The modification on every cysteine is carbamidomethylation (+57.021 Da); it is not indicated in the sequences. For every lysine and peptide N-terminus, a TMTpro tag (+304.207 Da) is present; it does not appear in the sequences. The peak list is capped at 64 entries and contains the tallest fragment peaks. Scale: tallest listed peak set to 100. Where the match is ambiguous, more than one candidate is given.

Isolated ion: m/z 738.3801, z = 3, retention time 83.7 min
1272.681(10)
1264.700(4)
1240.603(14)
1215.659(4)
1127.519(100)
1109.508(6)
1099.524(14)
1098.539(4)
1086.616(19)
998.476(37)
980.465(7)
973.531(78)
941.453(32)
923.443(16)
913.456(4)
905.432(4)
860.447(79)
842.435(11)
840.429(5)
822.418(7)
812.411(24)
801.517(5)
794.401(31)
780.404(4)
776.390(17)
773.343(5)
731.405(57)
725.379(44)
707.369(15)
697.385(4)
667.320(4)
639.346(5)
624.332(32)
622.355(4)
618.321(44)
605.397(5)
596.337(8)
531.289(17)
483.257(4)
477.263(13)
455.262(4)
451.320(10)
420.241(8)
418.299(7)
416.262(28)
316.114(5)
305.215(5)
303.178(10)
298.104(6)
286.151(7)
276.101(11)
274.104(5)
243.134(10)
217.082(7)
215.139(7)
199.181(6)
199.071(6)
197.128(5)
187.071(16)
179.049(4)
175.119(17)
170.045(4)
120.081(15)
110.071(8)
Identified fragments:
mz,ion
120.08,F immonium
175.12,y1
187.07,int(EG)
199.07,int(SE-H2O)
215.14,int(EI-CO)
217.08,int(SE)
243.13,int(EI)
274.10,int(SEG)
286.15,y2-NH3
298.10,int(EGE-H2O)
303.18,y2
305.22,cleaved tag
316.11,int(EGE)
416.26,y3
420.24,b1
477.26,b2
531.29,y4
596.34,a3
618.32,y5
624.33,b3
697.39,a4
707.37,b4-H2O
725.38,b4
731.41,y6
794.40,b5-H2O
812.41,b5
842.44,y7-H2O
860.45,y7
913.46,a6
923.44,b6-H2O
941.45,b6
973.53,y8
980.47,b7-H2O
998.48,b7
1086.62,y9
1099.52,a8
1109.51,b8-H2O
1127.52,b8
1215.66,y10
1240.60,b9
1272.68,y11
Candidate sequences:
1. DGFTSEGEILEISDIQR [99%]
Elemental formula: C89[13C]7H154N22[15N]2O35; Matched intensity: 86%; Cleavages seen: 16 of 16; Measured neutral mass: 2212.118 Da; Residues the ladder does not order: none

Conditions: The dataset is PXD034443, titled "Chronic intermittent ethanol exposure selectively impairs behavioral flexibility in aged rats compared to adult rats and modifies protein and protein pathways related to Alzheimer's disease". The sample was sourced from Rattus norvegicus. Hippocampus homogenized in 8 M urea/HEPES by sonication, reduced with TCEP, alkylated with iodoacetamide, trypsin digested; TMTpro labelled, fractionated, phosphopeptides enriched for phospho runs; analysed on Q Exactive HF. The sample: material: hippocampus; time: aged (70 weeks old at start); tmt mix: ethanol gavage and water gavage rats; fraction: 10. Enzymatic digestion was performed using trypsin. The instrument was Q Exactive HF.